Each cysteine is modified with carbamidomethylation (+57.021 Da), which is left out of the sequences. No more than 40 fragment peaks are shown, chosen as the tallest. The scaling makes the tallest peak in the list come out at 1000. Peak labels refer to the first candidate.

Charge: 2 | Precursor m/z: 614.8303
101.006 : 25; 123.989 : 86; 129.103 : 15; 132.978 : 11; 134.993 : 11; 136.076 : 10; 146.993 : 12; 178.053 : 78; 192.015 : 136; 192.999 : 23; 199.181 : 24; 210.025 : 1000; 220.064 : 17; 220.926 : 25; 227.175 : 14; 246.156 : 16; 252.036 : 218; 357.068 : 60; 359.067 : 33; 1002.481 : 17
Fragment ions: 246.16 [y2]; 1002.48 [y9]; 227.18 [b2]; 199.18 [a2]
Candidate: LLAEQAELDAR (confidence 60%)

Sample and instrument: Protein cleavage by trypsin. Measurements were performed with Orbitrap Fusion as the instrument. Charge deconvolution was applied to those fragments whose charge was readable.